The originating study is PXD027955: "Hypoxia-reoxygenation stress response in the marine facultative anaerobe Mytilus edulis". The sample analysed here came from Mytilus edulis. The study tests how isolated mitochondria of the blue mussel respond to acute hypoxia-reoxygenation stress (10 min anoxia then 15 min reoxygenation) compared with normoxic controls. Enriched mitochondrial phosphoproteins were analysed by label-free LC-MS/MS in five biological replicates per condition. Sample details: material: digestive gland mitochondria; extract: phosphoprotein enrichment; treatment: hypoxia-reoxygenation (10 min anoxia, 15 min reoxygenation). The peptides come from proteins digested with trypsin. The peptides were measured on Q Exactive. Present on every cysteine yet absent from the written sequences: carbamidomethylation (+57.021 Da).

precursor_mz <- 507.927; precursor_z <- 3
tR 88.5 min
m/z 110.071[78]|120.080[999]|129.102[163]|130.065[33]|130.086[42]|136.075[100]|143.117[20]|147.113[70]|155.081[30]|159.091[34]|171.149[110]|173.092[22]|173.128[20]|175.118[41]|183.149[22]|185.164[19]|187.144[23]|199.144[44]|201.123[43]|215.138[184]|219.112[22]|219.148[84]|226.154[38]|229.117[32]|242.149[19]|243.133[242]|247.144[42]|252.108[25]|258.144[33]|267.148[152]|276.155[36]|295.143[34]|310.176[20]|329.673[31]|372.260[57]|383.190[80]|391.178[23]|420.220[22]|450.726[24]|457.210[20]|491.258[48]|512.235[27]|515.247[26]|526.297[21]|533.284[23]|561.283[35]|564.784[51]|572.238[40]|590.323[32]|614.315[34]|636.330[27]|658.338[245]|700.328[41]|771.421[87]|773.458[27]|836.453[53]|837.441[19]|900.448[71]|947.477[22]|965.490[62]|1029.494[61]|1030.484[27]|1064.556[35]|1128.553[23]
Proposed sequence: FFVVESLKDM(+15.99)YK
Reliability: 99%
PTMs: oxidation on M10 | Elemental formula: C72H108N14O20S | Matched intensity: 60% | Bonds covered: 9 of 11 | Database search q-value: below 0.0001 | Protein: Citrate transport protein (MEDL_48288, A0A8S3TWG4) | Residues: 173-184 | Neutral mass: 1520.759 Da
Marked peaks:
- imm. F, 120.080
- y1-H2O, 129.102
- a2, 267.148
- internal VV-CO, 171.149
- imm. Y, 136.075
- internal FV-CO, 219.148
- y7, 900.448
- y1, 147.113
- y8-CH4SO, 965.490
- y8, 1029.494
- y7-CH4SO, 836.453
- y9^2, 564.784
- internal VV, 199.144
- internal SL, 201.123
- y1-NH3, 130.086
- internal FV, 247.144
- y5, 700.328
- y4, 572.238
- y9-CH4SO, 1064.556
- b2, 295.143
- y10^2, 614.315
- internal VE, 229.117
- y5-CH4SO, 636.330
- y8^2, 515.247
- y7^2, 450.726
- y9, 1128.553
- b9^2, 533.284
- internal SL-CO, 173.128
- y3, 457.210
- y2, 310.176